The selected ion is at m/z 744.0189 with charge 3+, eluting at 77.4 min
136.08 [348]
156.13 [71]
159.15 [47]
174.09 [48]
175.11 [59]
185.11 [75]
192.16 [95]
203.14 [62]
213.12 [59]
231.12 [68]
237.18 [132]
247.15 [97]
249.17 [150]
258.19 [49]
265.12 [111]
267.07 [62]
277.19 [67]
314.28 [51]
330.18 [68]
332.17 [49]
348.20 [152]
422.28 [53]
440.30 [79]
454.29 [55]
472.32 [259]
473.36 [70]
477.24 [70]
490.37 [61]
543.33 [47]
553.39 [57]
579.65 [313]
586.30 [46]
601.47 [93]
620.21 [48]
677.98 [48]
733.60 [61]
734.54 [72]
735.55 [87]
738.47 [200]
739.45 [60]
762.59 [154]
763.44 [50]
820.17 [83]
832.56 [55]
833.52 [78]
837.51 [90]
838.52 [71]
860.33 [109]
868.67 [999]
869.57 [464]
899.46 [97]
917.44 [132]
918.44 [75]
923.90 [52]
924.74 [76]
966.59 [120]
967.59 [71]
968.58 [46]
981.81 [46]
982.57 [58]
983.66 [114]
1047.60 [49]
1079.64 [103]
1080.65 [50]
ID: YTTEPDGSNWLEVHEPLSR
Conf.: 99%
Mods: none | Intensity explained: 55% | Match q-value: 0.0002 | Neutral mass: 2229.035 Da | Residues whose order the peaks leave open: Y1-T2, T3-E4, G7-W10, P16-S18
Assignments:
mz,ion
175.11,y1
472.32,y4
601.47,y5
738.47,y6
837.51,y7
966.59,y8
1079.64,y9
762.59,y13++
820.17,y14++
868.67,y15++
579.65,y15+++
983.66,y17++
265.12,b2
454.29,y4-H2O
247.15,b2-H2O
348.20,b3-H2O
477.24,b4-H2O
237.18,a2
136.08,Y immonium
159.15,W immonium
473.36,y4 iso1
739.45,y6 iso1
967.59,y8 iso1
1080.65,y9 iso1

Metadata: The peptides come from proteins digested with trypsin. Fragmentation: HCD; instrument: Orbitrap Fusion. Low-resolution MS/MS; allow 0.5 m/z on fragment masses.